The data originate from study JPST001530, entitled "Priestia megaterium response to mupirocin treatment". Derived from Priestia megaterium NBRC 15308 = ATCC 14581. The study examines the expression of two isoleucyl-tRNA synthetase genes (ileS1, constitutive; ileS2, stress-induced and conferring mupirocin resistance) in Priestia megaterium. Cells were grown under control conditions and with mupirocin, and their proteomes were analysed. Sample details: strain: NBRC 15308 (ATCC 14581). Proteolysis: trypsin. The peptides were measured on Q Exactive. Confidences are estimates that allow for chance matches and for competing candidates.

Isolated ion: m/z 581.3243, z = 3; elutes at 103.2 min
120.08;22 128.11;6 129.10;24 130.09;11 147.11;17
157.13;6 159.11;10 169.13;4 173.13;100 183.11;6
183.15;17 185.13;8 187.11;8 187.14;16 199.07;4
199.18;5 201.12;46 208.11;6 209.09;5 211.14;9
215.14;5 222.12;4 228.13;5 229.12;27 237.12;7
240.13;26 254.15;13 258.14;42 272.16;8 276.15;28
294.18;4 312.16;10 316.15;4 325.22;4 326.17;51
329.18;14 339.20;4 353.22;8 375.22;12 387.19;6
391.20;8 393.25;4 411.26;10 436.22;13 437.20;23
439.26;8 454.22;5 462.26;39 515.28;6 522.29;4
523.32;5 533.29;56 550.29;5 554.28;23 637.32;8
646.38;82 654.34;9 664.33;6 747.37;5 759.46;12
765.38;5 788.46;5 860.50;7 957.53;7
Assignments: 129.10 (y1-H2O), 130.09 (y1-NH3), 147.11 (y1), 157.13 (internal-LA-CO), 159.11 (internal-SV-CO), 173.13 (a2), 183.11 (b2-H2O), 183.15 (internal-PL-CO), 185.13 (internal-LA), 187.11 (internal-SV), 187.14 (internal-TI-CO), 201.12 (b2), 211.14 (internal-PL), 215.14 (internal-TI), 228.13 (internal-VQ), 229.12 (internal-LD), 254.15 (internal-LAS-H2O), 258.14 (y2-H2O), 272.16 (internal-LAS), 276.15 (y2), 312.16 (b3-NH3), 316.15 (internal-SVE), 326.17 (internal-PLD), 329.18 (b3), 339.20 (internal-QPL), 375.22 (y3), 387.19 (internal-ASVE), 439.26 (internal-PLDI), 462.26 (y4), 515.28 (y5-H2O), 522.29 (b5-NH3), 533.29 (y5), 554.28 (internal-PLDID), 637.32 (b6-NH3), 646.38 (y6), 654.34 (b6), 759.46 (y7), 860.50 (y8), 957.53 (y9-H2O)
Rank 1: TVQPLDIDTILASVEK, 0.99
Chemical formula: C77H132N18O27 | Intensity explained: 79% | Bond coverage: 11 of 15 | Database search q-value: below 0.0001 | Protein: Pyruvate dehydrogenase E1 component subunit beta (pdhB, A0A0B6ARG6) | Protein's organism: Priestia megaterium | Neutral mass: 1740.951 Da | Order not fixed by the main ion series: T1-V2, P4-D6, I7-D8